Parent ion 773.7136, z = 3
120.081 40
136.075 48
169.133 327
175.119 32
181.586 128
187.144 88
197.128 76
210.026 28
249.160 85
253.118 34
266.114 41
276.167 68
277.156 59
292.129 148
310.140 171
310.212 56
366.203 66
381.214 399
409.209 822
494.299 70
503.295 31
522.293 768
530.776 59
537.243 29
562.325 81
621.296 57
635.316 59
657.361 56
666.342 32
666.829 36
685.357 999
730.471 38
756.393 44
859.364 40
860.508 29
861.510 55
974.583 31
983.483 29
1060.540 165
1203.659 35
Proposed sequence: VVHC[Trioxidation]SDLGLTSVPTNIPFDTR
ID confidence: long shot, 35%
Precursor neutral mass: 2318.119 Da
Identified fragments: 120.08: imm(F); 175.12: y1; 276.17: y2; 530.78: y9²⁺; 621.30: b12-H2O²⁺; 635.32: y5; 859.36: b8; 1060.54: y9

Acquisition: The sample was taken from Homo sapiens. Conditions of this sample: material: sural nerve tissue, fresh frozen; extract: RIPA buffer then 8 M urea, Bullet Blender; dose: 600 µg tissue. The proteins had been digested by trypsin. Acquired on Orbitrap Eclipse with HCD.